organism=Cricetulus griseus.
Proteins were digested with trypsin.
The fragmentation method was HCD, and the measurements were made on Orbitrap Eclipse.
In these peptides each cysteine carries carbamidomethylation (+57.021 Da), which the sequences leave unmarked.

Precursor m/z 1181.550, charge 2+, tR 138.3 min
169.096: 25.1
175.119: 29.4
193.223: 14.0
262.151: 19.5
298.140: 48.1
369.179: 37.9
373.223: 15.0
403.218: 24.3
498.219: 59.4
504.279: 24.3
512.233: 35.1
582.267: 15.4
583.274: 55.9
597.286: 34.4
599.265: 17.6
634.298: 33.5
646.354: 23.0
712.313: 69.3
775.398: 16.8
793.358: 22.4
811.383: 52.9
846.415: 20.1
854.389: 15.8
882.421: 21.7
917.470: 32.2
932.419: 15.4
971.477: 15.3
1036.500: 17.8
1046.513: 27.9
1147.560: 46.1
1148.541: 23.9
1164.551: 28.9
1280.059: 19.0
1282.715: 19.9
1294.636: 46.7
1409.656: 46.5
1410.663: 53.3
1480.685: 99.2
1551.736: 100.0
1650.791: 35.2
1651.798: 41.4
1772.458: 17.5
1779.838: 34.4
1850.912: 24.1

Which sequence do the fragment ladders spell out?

The precursor at m/z 1181.550, charge 2+, has a neutral mass of 2361.085 Da.

y series read C-terminus first; origin at water plus a proton (19.018):
y1 175.119: +156.101 = R
y2 262.151: +87.032 = S
y4 504.279: +242.128 = maybe E + L/I, or K + N; order not shown
y6 646.354: +142.075 = perhaps A + A
y7 775.398: +129.044 = E
y9 917.470: +142.072 = perhaps A + A
y10 1046.513: +129.043 = E
y11 1147.560: +101.047 = T
y12 1294.636: +147.076 = F
y13 1409.656: +115.020 = D
y14 1480.685: +71.029 = A
y15 1551.736: +71.051 = A
y16 1650.791: +99.055 = V
y17 1779.838: +129.047 = E
Taking the last y ion from MH+ leaves 582.25 = residues left unassigned

b series, read from the N-terminus, starting from a proton (1.007):
b? 512.233: +511.226 = residues left unassigned
b? 583.274: +71.041 = A
b? 712.313: +129.039 = E
b? 811.383: +99.070 = V
b? 882.421: +71.038 = A

The steps fix [gap 511.226]AEVAADFTE[gap 142.072]E[gap 142.075][gap 242.128]SR, where a mass stands for residues that they leave open.

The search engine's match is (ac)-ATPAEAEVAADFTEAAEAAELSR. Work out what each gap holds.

The gap of 511.226 is (ac)-ATPAE, calculated 511.228.
The gap of 142.072 is AA, calculated 142.074.
The gap of 142.075 is AA, calculated 142.074.
The gap of 242.128 is EL, calculated 242.127.
Calculated mass 2361.097 Da; observed 2361.085 Da.

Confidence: near certain, 99%
Peak annotations:
| m/z | ion |
|---|---|
| 175.119 | y1+ |
| 262.151 | y2+ |
| 504.279 | y4+ |
| 646.354 | y6+ |
| 775.398 | y7+ |
| 917.470 | y9+ |
| 1046.513 | y10+ |
| 1147.560 | y11+ |
| 1294.636 | y12+ |
| 1409.656 | y13+ |
| 1480.685 | y14+ |
| 1551.736 | y15+ |
| 1650.791 | y16+ |
| 1779.838 | y17+ |
| 512.233 | b5+ |
| 583.274 | b6+ |
| 712.313 | b7+ |
| 811.383 | b8+ |
| 882.421 | b9+ |
| 169.096 | int(PA) |
| 298.140 | int(PAE) |
| 369.179 | int(PAEA) |
| 498.219 | int(PAEAE) |
| 597.286 | int(PAEAEV) |
| 1410.663 | y13+ iso1 |
| 1651.798 | y16+ iso1 |